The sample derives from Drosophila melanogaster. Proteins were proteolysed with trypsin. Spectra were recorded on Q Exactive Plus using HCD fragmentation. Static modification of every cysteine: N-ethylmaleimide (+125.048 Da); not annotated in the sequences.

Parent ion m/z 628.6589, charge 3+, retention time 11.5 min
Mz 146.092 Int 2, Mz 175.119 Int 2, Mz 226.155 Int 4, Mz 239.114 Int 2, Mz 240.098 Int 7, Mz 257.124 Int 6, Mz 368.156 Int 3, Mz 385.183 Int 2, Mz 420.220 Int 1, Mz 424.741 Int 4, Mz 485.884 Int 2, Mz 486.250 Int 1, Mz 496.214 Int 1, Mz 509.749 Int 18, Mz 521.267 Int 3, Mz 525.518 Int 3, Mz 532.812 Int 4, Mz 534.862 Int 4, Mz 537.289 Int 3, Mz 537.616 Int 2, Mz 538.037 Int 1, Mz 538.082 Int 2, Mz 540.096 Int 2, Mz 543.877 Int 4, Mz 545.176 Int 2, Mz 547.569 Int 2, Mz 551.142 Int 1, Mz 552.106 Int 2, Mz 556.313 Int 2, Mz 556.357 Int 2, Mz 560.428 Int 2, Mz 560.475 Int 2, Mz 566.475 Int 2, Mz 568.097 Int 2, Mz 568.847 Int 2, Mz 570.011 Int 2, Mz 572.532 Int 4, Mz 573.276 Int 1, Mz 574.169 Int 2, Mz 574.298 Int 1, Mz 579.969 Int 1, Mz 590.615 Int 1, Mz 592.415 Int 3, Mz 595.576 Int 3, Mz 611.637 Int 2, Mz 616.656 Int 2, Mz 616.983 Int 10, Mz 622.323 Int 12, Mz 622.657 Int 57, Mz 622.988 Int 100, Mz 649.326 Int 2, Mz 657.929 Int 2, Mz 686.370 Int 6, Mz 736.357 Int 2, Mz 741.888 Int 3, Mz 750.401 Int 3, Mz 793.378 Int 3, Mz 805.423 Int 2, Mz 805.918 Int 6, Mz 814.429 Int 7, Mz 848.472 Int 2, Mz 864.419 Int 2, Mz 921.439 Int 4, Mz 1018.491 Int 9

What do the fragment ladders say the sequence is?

A precursor at m/z 628.6589 with charge 3+ means a neutral mass of 1882.955 Da.

Beginning at water plus a proton (19.018), read the y ions from the C-terminus:
y1 175.119: +156.101 = R
y(n) 420.220: +245.101 = possibly M + N
y(n) 521.267: +101.047 = T
y(n) 649.326: +128.059 = Q
y(n) 736.357: +87.031 = S
y(n) 793.378: +57.021 = G
y(n) 864.419: +71.041 = A
y(n) 921.439: +57.020 = G
y(n) 1018.491: +97.052 = P
MH+ exceeds the last y ion by 865.47, corresponding to an unread stretch

b ladder from the N-terminus, baseline proton = 1.007:
b2 257.124: +256.117 = perhaps Q + Q
b3 385.183: +128.059 = Q

Joining the ladders at b 385.183 and y 1018.491: 481.30 = an unread stretch

Combined: {256.117}Q{481.30}PGAGSQT{245.101}R. These steps give only the mass of each gap.

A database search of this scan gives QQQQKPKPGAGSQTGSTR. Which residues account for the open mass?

- QQ: calculated 256.117, observed 256.117
- QKPK: calculated 481.301, observed 481.30
- GST: calculated 245.101, observed 245.101
Its calculated mass is 1882.961 Da, and the precursor gives 1882.955.

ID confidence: 99%
Annotated peaks: 622.988 p-NH3^3 | 622.657 p-H2O^3 | 509.749 y11^2 | 622.323 y13^2 | 1018.491 y11 | 814.429 y16^2 | 240.098 b2-NH3 | 805.918 y16-NH3^2 | 686.370 y14^2 | 257.124 b2 | 921.439 y10 | 226.155 int. KP | 424.741 b7-H2O^2 | 793.378 y8 | 368.156 b3-NH3 | 521.267 y5 | 741.888 y15-NH3^2 | 750.401 y15^2 | 805.423 y16-H2O^2 | 649.326 y6 | 385.183 b3 | 848.472 b7-H2O | 239.114 b2-H2O | 864.419 y9 | 175.119 y1 | 736.357 y7 | 496.214 b4-NH3 | 420.220 y4